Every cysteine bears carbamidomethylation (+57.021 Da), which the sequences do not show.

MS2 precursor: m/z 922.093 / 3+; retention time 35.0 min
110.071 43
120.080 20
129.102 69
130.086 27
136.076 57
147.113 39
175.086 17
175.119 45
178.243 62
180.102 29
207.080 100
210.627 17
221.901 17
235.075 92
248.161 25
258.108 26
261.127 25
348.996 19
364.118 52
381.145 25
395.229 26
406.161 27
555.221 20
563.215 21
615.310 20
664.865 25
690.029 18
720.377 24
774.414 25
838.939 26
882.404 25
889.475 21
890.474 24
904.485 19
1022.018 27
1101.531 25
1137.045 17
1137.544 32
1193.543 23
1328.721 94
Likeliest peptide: M(+31.99)AEQACTTYGYQPSEKLHEIFTK, tentative
Fragment annotation: [(207.080, "a2"), (1328.721, "y11"), (235.075, "b2"), (129.102, "y1-H2O"), (136.076, "imm(Y)"), (364.118, "b3"), (110.071, "imm(H)"), (147.113, "y1"), (1137.544, "y19++ isotope"), (130.086, "y1-NH3"), (838.939, "y14++"), (395.229, "y3"), (258.108, "internal-EQ"), (248.161, "y2"), (1101.531, "y18++"), (664.865, "y11++"), (774.414, "y6"), (720.377, "y12-NH3++"), (563.215, "b5"), (120.080, "imm(F)"), (1137.045, "y19++")]

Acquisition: The sample originates from Prevotella intermedia ATCC 25611 = DSM 20706. Proteolytic enzyme: trypsin. Mass spectrometer used: Orbitrap Fusion Lumos.